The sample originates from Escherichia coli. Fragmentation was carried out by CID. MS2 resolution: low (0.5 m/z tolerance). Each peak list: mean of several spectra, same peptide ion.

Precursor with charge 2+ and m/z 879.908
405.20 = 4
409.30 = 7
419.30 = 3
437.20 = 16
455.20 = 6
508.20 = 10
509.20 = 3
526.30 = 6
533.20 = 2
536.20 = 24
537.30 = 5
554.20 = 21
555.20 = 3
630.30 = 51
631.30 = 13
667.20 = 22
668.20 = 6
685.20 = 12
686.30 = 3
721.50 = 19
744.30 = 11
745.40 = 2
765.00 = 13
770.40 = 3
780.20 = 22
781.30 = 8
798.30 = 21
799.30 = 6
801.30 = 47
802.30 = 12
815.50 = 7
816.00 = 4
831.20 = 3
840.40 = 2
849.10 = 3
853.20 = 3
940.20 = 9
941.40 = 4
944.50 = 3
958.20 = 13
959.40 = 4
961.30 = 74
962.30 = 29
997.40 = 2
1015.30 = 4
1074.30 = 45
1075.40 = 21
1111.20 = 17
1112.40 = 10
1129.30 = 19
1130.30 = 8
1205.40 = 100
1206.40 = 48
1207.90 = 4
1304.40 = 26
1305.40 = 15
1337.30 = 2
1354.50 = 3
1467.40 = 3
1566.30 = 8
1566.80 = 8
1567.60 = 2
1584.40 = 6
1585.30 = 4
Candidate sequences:
  ETSHVMLC[Carbamidomethyl]GNPQMVR (99%)
Modified residues: carbamidomethylation on C8; Elemental formula: C71H119N23O23S3; Calculated monoisotopic mass: 1757.8011 Da; Explained intensity: 92%; Bond coverage: 13 of 14; From protein: Flavodoxin/ferredoxin--NADP reductase (fpr, P28861); Residues: 205-219; Taxon: Escherichia coli
Fragment ions: 405.20 y3, 437.20 b4-H2O, 455.20 b4, 508.20 b9++, 526.30 a5, 533.20 y4, 536.20 b5-H2O, 537.30 b5-H2O 13C, 554.20 b5, 555.20 b5 13C, 630.30 y5, 631.30 y5 13C, 667.20 b6-H2O, 668.20 b6-H2O 13C, 685.20 b6, 686.30 b6 13C, 721.50 y12++, 744.30 y6, 745.40 y6 13C, 765.00 y13++, 780.20 b7-H2O, 781.30 b7-H2O 13C, 798.30 b7, 799.30 b7 13C, 801.30 y7, 802.30 y7 13C, 815.50 y14++, 940.20 b8-H2O, 958.20 b8, 961.30 y8, 962.30 y8 13C, 997.40 b9-H2O, 1015.30 b9, 1074.30 y9, 1075.40 y9 13C, 1111.20 b10-H2O, 1129.30 b10, 1130.30 b10 13C, 1205.40 y10, 1206.40 y10 13C, 1304.40 y11, 1305.40 y11 13C, 1354.50 b12, 1467.40 b13-H2O, 1584.40 b14, 1585.30 b14 13C